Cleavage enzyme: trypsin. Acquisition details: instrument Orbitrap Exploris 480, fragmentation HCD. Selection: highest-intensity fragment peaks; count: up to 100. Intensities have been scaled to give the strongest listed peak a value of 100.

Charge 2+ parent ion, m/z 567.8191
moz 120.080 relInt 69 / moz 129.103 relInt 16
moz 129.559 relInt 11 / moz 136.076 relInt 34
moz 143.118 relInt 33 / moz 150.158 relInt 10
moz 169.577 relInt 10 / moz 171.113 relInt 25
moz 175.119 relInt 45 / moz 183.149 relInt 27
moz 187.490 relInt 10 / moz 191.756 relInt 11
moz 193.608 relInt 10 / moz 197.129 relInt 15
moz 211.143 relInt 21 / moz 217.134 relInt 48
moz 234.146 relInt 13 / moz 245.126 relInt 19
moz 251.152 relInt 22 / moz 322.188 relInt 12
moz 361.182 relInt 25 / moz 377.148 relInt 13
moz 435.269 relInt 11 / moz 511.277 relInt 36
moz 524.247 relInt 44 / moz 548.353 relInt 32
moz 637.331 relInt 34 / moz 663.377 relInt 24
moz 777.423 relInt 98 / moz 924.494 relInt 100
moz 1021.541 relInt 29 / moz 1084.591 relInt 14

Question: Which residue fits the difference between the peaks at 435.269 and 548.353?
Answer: For a gap of 113.084, the match is leucine or isoleucine (L/I), with residue mass 113.084.

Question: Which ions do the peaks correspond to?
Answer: imm. F (120.080) | y1+ (175.119) | a2+ (183.149) | b2+ (211.143) | int(PF-CO) (217.134) | int(PF) (245.126) | y2+ (322.188) | y3+ (435.269) | y8++ (511.277) | y4+ (548.353) | y5+ (663.377) | y6+ (777.423) | y7+ (924.494) | y8+ (1021.541)

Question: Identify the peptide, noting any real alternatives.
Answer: LPFNDLLFR [0.99]

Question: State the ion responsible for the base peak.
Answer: mz=924.494; ion=y7+; description=the last 7 residues (FNDLLFR), charge 1+

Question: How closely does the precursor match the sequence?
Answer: The computed m/z is 567.8189; the error is therefore +0.3 ppm.